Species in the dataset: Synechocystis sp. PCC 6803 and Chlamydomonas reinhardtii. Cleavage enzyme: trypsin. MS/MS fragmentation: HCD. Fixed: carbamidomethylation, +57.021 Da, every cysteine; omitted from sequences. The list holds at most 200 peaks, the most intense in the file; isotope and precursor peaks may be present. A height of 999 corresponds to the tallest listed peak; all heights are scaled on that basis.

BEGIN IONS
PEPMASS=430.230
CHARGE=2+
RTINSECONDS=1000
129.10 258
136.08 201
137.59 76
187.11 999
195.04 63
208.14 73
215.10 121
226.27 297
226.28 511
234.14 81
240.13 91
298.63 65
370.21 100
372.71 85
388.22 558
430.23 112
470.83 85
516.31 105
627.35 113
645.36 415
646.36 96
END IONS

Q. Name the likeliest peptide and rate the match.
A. DVEKPGSK (prob. 0.99)

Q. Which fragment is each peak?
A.
y1-18	129.10
a2	187.11
b2	215.10
y2	234.14
y4-18	370.21
y7(2+)	372.71
y4	388.22
prec(2+)	430.23
y5	516.31
y6-18	627.35
y6	645.36
y6 isotope	646.36